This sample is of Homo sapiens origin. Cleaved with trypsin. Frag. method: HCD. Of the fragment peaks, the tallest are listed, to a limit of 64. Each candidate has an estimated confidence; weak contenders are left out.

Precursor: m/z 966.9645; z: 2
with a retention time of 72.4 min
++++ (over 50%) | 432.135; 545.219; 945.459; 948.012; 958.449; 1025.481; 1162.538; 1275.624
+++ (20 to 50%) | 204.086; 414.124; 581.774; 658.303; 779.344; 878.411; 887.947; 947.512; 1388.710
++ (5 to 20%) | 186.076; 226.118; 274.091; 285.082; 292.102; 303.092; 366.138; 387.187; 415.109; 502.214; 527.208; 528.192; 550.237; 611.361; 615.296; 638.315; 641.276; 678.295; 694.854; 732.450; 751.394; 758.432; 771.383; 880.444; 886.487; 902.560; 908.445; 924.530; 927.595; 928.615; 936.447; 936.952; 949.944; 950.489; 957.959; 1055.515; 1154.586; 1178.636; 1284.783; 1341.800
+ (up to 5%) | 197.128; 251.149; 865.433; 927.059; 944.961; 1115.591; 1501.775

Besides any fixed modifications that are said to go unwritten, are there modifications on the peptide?
Yes, the following: carbamylation on the N-terminus and carbamidomethylation on C13.

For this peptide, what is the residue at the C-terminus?
R, that is, arginine.

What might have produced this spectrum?
1. (carb)-DGSELILHFVTQC(cam)NTR (prob. 99%)

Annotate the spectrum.
int. LH: 251.149
b3-H2O: 285.082
b3: 303.092
int. GSEL: 387.187
b4-H2O: 414.124
b4: 432.135
b5-H2O: 527.208
b5: 545.219
y4: 550.237
y9++: 581.774
y10++: 638.315
b6: 658.303
y5: 678.295
y11++: 694.854
y12++: 751.394
b7: 771.383
y6: 779.344
y7: 878.411
y15++: 887.947
b8: 908.445
prec-H2O++: 957.959
prec-NH3++: 958.449
y8: 1025.481
b9: 1055.515
b10: 1154.586
y9: 1162.538
y10: 1275.624
y11: 1388.710